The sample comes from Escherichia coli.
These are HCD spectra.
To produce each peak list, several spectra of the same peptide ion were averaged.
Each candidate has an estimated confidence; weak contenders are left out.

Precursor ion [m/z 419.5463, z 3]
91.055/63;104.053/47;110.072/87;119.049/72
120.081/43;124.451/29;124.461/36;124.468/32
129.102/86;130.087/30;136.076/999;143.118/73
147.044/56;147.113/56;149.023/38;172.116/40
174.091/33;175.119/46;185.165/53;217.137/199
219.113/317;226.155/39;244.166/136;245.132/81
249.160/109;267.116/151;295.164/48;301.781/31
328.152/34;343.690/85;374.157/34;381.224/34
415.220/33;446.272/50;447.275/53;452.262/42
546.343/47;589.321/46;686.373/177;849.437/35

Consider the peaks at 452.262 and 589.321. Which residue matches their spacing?
A gap of 137.059 fits histidine (H), residue mass 137.059.

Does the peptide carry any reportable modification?
None.

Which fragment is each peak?
104.053 is imm M, 110.072 is imm H, 129.102 is y1-H2O, 130.087 is y1-NH3, 136.076 is imm Y, 147.113 is y1, 217.137 is internal MI-CO, 226.155 is y2-H2O, 244.166 is y2, 245.132 is internal MI, 267.116 is a2, 295.164 is y5++, 343.690 is y6++, 381.224 is y3, 452.262 is y4, 589.321 is y5, 686.373 is y6, 849.437 is y7

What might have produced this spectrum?
1. YMIYPHAHPK	very high, 99%

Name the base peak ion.
Ion: imm Y. m/z: 136.076. Corresponds to the immonium ion of tyrosine.